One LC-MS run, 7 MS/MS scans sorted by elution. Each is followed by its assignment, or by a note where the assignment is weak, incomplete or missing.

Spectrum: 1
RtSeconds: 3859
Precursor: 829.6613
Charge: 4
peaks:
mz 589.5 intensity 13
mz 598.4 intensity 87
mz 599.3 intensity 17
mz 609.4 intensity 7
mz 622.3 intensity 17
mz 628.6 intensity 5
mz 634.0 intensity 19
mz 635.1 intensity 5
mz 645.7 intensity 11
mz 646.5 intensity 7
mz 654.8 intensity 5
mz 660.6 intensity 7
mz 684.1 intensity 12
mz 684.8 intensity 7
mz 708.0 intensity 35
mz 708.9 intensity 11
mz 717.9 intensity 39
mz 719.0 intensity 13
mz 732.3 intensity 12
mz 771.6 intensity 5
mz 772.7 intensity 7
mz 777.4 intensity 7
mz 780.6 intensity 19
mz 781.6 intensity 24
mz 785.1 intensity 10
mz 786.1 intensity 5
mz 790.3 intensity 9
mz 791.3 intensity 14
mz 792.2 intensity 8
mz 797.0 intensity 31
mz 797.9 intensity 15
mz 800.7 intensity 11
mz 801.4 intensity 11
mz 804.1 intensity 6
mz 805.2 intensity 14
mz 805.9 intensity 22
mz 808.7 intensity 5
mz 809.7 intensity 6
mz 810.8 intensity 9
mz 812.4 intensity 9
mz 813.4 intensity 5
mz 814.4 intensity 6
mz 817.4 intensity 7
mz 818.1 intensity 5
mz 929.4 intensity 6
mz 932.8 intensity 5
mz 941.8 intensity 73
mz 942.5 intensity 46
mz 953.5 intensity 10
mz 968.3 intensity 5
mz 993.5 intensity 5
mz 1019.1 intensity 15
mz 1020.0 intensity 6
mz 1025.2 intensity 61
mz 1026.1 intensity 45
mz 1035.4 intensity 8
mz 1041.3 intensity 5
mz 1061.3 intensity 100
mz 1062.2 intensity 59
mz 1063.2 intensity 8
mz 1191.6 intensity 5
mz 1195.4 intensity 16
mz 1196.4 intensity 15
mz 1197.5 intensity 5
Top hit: ADPVLLNNHSNLKPAPTVPAAPSS[Phospho]PDATSEPK (confidence 45%); or ADPVLLNNHSNLKPAPTVPAAPSSPDATS[Phospho]EPK (confidence 25%); or ADPVLLNNHSNLKPAPTVPAAPS[Phospho]SPDATSEPK (confidence 10%); or ADPVLLNNHSNLKPAPTVPAAPSSPDAT[Phospho]SEPK (confidence 10%)
Positional isomers that this scan does not fully resolve.
Protein: Cell cycle exit and neuronal differentiation protein 1 (Cend1, Q9JKC6) | Organism: Mus musculus
Identified fragments for the first candidate:
1061.3,b21 2+
598.4,y11 2+
941.8,b18 2+
717.9,y14 2+
708.0,b21 3+
781.6,y23 3+
634.0,y12 2+
1195.4,y11
1196.4,y11 M+1
805.2,precursor-H3PO4 4+
609.4,b6
817.4,y17-H3PO4 2+
993.5,y9-H2O

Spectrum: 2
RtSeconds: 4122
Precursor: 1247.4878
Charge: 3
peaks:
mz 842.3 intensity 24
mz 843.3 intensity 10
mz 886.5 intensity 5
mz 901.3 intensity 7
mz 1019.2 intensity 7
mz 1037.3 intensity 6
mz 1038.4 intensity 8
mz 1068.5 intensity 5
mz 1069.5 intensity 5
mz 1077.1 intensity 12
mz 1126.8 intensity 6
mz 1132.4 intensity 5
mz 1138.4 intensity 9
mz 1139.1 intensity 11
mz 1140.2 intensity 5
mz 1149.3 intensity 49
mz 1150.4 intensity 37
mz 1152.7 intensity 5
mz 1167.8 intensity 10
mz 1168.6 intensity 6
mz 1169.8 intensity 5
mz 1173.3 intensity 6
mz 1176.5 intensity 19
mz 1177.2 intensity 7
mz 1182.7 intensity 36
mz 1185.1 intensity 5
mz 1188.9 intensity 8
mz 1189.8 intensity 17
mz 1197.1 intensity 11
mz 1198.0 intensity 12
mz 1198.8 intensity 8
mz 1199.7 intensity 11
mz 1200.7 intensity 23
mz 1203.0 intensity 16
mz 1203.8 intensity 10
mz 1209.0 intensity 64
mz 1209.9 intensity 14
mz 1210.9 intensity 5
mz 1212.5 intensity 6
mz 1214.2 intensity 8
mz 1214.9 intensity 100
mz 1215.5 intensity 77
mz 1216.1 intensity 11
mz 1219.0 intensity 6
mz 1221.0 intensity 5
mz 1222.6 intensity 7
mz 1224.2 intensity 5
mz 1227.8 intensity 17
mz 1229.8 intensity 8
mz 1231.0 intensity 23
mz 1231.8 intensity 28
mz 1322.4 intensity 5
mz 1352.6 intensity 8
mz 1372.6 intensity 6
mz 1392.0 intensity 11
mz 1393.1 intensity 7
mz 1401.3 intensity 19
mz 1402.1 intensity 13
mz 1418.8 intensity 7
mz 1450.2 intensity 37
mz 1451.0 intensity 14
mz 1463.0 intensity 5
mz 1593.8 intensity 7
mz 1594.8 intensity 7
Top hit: SSHQDATDPEALWGVHQTEADS[Phospho]TS[Phospho]EGPEDEAQR (confidence 40%); or SSHQDATDPEALWGVHQT[Phospho]EADSTS[Phospho]EGPEDEAQR (confidence 15%); or SSHQDATDPEALWGVHQTEADST[Phospho]S[Phospho]EGPEDEAQR (confidence 10%); or SSHQDATDPEALWGVHQTEADS[Phospho]T[Phospho]SEGPEDEAQR (confidence 10%)
Positional isomers that this scan does not fully resolve.
Identified fragments for the first candidate:
1214.9,precursor-H3PO4 3+
1450.2,y25 2+
842.3,b8
1401.3,y24 2+
1139.1,b11
1197.1,y10
843.3,b8 M+1
1138.4,b21 2+
1352.6,y24-H3PO4 2+
901.3,y8
1140.2,b11 M+1

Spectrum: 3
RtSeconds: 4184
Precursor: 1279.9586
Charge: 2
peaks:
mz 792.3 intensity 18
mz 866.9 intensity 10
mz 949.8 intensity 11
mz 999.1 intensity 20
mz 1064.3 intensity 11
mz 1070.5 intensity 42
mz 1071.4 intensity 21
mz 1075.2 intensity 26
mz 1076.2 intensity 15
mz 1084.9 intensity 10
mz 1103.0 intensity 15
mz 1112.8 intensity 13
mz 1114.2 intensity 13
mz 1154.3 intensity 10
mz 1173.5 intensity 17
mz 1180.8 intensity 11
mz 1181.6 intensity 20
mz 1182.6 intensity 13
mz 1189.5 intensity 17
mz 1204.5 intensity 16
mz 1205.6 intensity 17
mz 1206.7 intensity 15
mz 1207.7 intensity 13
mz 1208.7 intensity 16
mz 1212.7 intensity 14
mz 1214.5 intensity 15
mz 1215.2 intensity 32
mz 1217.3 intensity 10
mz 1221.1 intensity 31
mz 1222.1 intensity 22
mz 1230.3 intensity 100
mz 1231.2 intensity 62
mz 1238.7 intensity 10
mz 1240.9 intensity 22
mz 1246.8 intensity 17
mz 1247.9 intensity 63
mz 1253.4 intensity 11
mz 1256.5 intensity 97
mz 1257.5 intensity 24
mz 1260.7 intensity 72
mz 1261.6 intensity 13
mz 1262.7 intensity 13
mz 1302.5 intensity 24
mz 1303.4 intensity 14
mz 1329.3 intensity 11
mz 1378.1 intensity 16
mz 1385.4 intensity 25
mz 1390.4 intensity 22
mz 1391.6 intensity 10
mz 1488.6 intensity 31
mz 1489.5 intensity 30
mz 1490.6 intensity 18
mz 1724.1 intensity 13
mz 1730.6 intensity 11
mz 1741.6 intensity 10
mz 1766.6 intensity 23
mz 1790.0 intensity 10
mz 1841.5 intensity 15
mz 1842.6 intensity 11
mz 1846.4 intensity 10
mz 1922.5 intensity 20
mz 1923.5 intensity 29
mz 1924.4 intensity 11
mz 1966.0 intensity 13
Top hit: none found

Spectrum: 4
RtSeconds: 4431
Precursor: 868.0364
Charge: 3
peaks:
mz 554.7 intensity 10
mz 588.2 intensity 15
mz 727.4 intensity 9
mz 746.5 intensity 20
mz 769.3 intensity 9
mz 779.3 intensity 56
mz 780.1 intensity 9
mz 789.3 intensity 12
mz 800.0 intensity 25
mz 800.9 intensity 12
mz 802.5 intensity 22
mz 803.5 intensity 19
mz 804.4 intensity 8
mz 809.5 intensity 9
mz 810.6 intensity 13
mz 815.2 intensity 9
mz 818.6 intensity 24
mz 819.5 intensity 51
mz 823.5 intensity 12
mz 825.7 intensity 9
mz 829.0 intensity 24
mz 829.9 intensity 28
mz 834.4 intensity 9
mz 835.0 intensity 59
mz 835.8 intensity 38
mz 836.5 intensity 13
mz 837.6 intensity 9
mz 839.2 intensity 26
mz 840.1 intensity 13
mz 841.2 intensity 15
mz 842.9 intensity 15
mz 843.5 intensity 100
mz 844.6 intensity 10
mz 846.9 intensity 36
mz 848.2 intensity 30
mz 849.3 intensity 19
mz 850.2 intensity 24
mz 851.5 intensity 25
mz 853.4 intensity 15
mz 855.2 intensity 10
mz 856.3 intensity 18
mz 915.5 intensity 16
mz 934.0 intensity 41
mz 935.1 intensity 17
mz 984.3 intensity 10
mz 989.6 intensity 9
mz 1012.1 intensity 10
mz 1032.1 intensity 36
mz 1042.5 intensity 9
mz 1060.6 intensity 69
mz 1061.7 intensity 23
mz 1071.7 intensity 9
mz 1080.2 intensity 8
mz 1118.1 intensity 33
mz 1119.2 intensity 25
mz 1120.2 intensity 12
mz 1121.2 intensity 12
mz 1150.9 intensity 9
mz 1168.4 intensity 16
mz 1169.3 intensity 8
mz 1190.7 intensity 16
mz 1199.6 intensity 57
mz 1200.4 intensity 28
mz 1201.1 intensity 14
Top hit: GM[Oxidation]YDGPVFDLTTT[Phospho]PKGGT[Phospho]PAGSTR (confidence 55%); or GM[Oxidation]YDGPVFDLT[Phospho]TTPKGGT[Phospho]PAGSTR (confidence 15%); or GM[Oxidation]YDGPVFDLTT[Phospho]TPKGGT[Phospho]PAGSTR (confidence 10%)
Positional isomers that this scan does not fully resolve.
Identified fragments for the first candidate:
1060.6,y20 2+
1199.6,y22 2+
934.0,y17 2+
1032.1,y19 2+
1118.1,y21 2+
746.5,y14 2+
588.2,y6
1071.7,b21-H3PO4 2+
769.3,y7

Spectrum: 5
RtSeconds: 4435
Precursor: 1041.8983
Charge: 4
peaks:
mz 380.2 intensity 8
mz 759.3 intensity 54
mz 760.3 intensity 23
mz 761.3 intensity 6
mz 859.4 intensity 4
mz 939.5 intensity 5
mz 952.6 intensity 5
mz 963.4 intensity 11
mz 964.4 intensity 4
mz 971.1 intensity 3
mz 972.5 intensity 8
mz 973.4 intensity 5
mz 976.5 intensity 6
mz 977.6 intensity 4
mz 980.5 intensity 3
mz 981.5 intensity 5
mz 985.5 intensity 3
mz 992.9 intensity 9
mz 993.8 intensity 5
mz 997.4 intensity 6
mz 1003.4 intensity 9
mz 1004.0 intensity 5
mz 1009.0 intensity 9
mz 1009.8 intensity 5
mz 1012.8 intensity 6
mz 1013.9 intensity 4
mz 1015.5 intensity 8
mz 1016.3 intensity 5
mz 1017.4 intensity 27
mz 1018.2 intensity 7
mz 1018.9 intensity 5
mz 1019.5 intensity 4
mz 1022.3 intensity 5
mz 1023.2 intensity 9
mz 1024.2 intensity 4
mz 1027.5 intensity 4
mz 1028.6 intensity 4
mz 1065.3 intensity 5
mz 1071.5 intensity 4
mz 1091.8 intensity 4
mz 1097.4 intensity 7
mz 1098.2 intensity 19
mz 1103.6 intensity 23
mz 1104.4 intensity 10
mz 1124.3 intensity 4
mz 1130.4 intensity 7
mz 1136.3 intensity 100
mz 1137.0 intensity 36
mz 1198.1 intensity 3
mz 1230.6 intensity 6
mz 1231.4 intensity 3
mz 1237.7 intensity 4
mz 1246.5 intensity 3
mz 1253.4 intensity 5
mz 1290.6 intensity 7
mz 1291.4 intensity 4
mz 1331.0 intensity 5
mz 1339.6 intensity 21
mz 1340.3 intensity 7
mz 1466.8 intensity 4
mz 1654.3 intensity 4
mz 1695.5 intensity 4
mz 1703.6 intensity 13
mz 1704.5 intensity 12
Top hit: EET[Phospho]EYEYS[Phospho]GSEEEDDSHGEEGEPSSIMNVPGESTLR (confidence 10%); or EETEY[Phospho]EYS[Phospho]GSEEEDDSHGEEGEPSSIMNVPGESTLR (confidence 5%); or EET[Phospho]EYEYSGSEEEDDS[Phospho]HGEEGEPSSIMNVPGESTLR (confidence 5%); or EETEYEYS[Phospho]GSEEEDDS[Phospho]HGEEGEPSSIMNVPGESTLR (confidence 5%)
Positional isomers that this scan does not fully resolve.
Identified fragments for the first candidate:
759.3,y7
1017.4,precursor-H3PO4 4+
760.3,y7 M+1
1103.6,y10
1339.6,b22 2+
1098.2,y21-H2O 2+
1703.6,b29 2+ or b30-H3PO4 2+
1104.4,y10 M+1
380.2,y7 2+
972.5,y9
1290.6,b22-H3PO4 2+
973.4,y9 M+1
1654.3,b28 2+
1246.5,b20 2+

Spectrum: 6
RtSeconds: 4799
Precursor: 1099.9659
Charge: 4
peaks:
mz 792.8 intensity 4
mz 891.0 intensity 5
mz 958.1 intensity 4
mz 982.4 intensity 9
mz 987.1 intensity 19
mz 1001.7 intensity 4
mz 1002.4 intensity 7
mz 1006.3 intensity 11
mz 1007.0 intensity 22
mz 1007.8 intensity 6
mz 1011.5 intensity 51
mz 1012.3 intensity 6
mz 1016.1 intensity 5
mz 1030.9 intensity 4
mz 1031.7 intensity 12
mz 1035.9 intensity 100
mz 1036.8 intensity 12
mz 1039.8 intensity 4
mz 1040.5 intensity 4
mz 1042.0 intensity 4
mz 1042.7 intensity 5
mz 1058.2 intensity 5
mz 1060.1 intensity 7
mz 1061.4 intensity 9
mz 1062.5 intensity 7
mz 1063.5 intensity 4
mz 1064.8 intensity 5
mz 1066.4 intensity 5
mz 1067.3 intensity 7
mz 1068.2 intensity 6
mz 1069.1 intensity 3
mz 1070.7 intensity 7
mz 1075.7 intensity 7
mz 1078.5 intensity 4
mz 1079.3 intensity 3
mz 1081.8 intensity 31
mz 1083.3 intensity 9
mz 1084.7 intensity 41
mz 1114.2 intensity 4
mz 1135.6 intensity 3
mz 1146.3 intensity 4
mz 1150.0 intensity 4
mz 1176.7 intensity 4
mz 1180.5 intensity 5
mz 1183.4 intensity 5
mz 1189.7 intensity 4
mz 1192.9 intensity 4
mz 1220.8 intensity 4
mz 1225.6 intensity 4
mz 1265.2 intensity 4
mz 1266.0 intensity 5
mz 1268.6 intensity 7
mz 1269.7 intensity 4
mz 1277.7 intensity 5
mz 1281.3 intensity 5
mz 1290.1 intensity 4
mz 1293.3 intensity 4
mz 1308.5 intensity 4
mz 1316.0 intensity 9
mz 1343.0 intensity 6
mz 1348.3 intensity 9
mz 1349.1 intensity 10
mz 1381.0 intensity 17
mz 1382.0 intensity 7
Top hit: unknown

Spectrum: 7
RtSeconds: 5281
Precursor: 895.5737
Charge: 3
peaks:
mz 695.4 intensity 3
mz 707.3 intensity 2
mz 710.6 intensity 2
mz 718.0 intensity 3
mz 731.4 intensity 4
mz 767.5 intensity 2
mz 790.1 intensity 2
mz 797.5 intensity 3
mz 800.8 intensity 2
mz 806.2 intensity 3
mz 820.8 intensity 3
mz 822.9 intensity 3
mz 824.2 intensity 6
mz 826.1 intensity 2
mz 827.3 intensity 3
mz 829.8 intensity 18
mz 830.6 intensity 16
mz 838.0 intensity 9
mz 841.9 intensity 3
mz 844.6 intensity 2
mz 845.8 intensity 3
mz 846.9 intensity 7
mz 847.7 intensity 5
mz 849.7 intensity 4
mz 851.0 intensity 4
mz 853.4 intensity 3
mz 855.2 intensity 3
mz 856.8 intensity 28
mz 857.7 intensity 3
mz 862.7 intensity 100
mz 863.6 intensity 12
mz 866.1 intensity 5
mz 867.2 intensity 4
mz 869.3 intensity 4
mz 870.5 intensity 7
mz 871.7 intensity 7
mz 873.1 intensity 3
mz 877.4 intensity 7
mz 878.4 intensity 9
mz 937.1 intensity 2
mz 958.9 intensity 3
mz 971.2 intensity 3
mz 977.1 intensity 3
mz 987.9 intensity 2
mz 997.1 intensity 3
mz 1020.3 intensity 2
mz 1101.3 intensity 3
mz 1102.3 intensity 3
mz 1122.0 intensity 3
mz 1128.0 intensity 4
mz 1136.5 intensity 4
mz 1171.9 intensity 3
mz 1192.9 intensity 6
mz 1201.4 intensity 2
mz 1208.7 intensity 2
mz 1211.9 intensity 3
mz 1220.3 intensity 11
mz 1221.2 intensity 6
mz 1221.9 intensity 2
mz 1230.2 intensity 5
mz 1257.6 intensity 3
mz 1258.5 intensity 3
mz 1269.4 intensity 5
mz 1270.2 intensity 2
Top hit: not identified

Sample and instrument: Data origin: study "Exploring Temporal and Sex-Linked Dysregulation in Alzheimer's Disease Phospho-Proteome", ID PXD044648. The sample derives from Mus musculus. Global hippocampal phosphoproteome profiling of the 5XFAD familial Alzheimer's disease mouse model versus wild-type mice across three ages (three, six and nine months) with equal numbers of males and females. These runs belong to the nine-month time point. The sample: material: hippocampus; time: 9 months of age; extract: TiO2-enriched phosphopeptides. Protease: trypsin. The peptide ions were fragmented by CID; the mass spectrometer was LTQ Orbitrap Elite. Fragments were measured at unit resolution, so match them within 0.5 m/z.